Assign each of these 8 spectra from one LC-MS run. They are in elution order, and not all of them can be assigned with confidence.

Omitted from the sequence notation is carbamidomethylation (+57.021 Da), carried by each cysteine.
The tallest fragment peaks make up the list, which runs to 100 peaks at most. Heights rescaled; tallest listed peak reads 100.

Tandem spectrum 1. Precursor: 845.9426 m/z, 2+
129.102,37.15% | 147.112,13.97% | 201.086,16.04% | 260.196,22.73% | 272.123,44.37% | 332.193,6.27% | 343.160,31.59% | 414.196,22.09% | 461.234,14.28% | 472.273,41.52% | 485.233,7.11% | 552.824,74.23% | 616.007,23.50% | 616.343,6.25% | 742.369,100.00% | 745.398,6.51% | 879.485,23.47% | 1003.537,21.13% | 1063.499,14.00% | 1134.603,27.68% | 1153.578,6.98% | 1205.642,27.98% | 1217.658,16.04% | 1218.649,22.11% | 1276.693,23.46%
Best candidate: AEAAAAAGKEFLVENAK at M+1 - 0.98
Monoisotopic mass: 1688.8733 Da | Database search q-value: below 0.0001 | Protein match: Peptidyl-prolyl cis-trans isomerase (fklB-I, Q88Q14) | Organism: Pseudomonas putida | Neutral mass: 1689.871 Da (M+1 peak)
Peak annotations:
- 147.11: y1
- 332.19: y3
- 461.23: y4
- 1134.60: y10
- 1205.64: y11
- 1276.69: y12
- 745.40: y15(2+)
- 201.09: b2
- 272.12: b3
- 343.16: b4
- 414.20: b5
- 485.23: b6
- 129.10: y1-H2O

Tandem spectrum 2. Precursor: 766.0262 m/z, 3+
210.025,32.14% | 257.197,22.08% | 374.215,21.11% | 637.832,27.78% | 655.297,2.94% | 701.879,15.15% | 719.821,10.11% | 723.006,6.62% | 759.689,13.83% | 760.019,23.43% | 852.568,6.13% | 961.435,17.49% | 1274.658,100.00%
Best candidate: ERELTIDEAGFEREMDAQR at M+1 - 0.60
Neutral mass: 2295.057 Da (M+1 peak)
Peak annotations:
- 374.22: y3
- 655.30: y11(2+)
- 719.82: y12(2+)
- 961.44: b16(2+)
- 759.69: prec-H2O(3+)
- 760.02: prec-NH3(3+)

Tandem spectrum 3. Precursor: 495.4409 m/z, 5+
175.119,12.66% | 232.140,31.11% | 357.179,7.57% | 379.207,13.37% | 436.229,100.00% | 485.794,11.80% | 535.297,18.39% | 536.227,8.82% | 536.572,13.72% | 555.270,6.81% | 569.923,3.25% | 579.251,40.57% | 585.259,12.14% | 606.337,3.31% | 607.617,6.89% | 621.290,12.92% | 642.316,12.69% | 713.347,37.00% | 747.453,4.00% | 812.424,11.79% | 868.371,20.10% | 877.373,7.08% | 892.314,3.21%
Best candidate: EACDRYDVHLIHDEIAVGFGR at M+1 - 0.90
Monoisotopic mass: 2471.1652 Da | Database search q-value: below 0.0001 | Protein match: Adenosylmethionine-8-amino-7-oxononanoate aminotransferase (bioA, Q88D44) | Organism: Pseudomonas putida | Neutral mass: 2472.168 Da (M+1 peak)
Peak annotations:
- 175.12: y1
- 232.14: y2
- 379.21: y3
- 436.23: y4
- 535.30: y5
- 606.34: y6
- 877.37: b14(2+)
- 585.26: b14(3+)
- 868.37: b14-H2O(2+)

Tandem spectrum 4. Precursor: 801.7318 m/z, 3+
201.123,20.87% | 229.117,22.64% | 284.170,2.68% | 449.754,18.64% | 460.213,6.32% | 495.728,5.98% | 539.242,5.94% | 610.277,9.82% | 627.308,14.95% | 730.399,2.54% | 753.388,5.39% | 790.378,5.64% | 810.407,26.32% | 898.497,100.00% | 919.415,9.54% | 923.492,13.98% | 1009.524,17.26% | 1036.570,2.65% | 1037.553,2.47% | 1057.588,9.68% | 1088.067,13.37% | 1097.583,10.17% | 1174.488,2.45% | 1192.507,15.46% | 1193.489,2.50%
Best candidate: QLQDAAYEASDLAQPAQDLNLK at M+1 - 0.90
Monoisotopic mass: 2401.1761 Da | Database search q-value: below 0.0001 | Protein match: Periplasmic chaperone PpiD (PP_2304, Q88KI6) | Organism: Pseudomonas putida | Neutral mass: 2402.174 Da (M+1 peak)
Peak annotations:
- 730.40: y6
- 898.50: y8
- 449.75: y8(2+)
- 1097.58: y10
- 627.31: b6
- 790.38: b7
- 919.42: b8
- 1192.51: b11
- 1009.52: y9-NH3
- 539.24: b5-NH3
- 610.28: b6-NH3
- 1174.49: b11-H2O
- 201.12: int DL-CO
- 229.12: int DL

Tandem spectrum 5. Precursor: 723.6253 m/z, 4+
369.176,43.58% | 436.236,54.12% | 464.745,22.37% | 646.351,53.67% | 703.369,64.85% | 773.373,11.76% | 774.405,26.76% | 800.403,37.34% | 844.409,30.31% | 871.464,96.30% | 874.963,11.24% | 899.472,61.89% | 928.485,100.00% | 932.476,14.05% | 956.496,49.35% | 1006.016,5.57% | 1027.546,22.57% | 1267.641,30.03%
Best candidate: GRFIYYVGPVDPVGDEVVGPAGPTTATR at M+1 - 0.90
Monoisotopic mass: 2889.4661 Da | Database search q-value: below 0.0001 | Protein match: Fumarate hydratase class I (PP_0897, Q88PF3) | Organism: Pseudomonas putida | Neutral mass: 2890.472 Da (M+1 peak)
Peak annotations:
- 646.35: y6
- 703.37: y7
- 774.41: y8
- 871.46: y9
- 436.24: y9(2+)
- 928.49: y10
- 464.75: y10(2+)
- 1027.55: y11
- 800.40: b6
- 899.47: b7
- 956.50: b8
- 1267.64: b11
- 932.48: b17(2+)
- 369.18: int GPVD

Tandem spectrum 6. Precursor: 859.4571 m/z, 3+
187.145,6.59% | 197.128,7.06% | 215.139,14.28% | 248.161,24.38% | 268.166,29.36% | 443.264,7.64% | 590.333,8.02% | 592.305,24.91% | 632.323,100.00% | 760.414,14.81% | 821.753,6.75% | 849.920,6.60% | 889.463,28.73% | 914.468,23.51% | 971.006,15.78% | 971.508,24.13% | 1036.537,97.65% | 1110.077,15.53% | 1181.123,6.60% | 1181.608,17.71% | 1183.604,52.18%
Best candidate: ITAAFGFKADTLGVFFEKPGTETK at M+1 - 0.90
Monoisotopic mass: 2574.3370 Da | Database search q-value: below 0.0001 | Protein match: Enoyl-[acyl-carrier-protein] reductase [NADH] (fabV, Q88E33) | Organism: Pseudomonas putida | Neutral mass: 2575.349 Da (M+1 peak)
Peak annotations:
- 248.16: y2
- 632.32: y6
- 760.41: y7
- 889.46: y8
- 1036.54: y9
- 1183.60: y10
- 592.31: y10(2+)
- 1110.08: y20(2+)
- 1181.12: y22(2+)
- 215.14: b2
- 197.13: b2-H2O
- 268.17: b3-H2O
- 187.15: a2

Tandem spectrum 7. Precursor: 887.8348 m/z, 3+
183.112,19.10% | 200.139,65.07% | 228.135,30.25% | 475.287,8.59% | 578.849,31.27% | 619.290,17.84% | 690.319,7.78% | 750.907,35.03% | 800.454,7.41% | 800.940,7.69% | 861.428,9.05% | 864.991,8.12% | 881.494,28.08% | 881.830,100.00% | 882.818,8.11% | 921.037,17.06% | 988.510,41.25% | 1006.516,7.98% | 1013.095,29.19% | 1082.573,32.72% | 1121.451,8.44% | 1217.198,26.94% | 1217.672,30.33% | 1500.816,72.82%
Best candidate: QVFNFALIKVPAHLHELLDASGLK at M+1 - 0.85
Monoisotopic mass: 2659.4850 Da | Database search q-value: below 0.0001 | Protein match: Beta-ketoacyl-acyl-carrier-protein synthase I (PP_4379, Q88ES4) | Organism: Pseudomonas putida | Neutral mass: 2660.483 Da (M+1 peak)
Peak annotations:
- 475.29: y5
- 1082.57: y10
- 1500.82: y14
- 750.91: y14(2+)
- 800.45: y15(2+)
- 921.04: y17(2+)
- 1013.10: y19(2+)
- 1217.20: y22(2+)
- 228.14: b2
- 619.29: b5-NH3
- 690.32: b6-NH3
- 200.14: a2
- 881.49: prec-H2O(3+)
- 881.83: prec-NH3(3+)

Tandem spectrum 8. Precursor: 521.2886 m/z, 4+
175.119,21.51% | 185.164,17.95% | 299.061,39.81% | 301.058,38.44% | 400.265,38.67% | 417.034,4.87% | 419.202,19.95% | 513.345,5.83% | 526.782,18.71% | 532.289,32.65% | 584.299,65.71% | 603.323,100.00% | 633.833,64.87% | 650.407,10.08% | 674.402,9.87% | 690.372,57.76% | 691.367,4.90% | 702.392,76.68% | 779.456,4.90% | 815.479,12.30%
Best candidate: RFDLAVLVDCLEHLPKR at M+1 - 0.99
Monoisotopic mass: 2080.1252 Da | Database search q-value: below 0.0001 | Protein match: Uncharacterized protein (PP_1120, Q88NT4) | Organism: Pseudomonas putida | Neutral mass: 2081.125 Da (M+1 peak)
Peak annotations:
- 175.12: y1
- 400.27: y3
- 513.35: y4
- 650.41: y5
- 779.46: y6
- 526.78: y8(2+)
- 584.30: y9(2+)
- 633.83: y10(2+)
- 690.37: y11(2+)
- 419.20: b3
- 532.29: b4
- 603.32: b5
- 702.39: b6
- 815.48: b7

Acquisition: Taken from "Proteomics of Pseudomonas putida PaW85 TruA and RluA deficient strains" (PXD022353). The biological material was derived from Pseudomonas putida KT2440. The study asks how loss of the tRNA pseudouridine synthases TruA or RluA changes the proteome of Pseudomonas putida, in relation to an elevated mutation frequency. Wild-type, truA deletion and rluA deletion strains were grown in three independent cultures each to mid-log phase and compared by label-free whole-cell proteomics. The sample: strain: PaW85 (KT2440 isogenic); material: whole cells; genotype: wild type; medium: M9 glucose + casamino acids; time: mid-log phase. Proteins were proteolysed with trypsin. The experiment used LTQ Orbitrap XL as its mass spectrometer.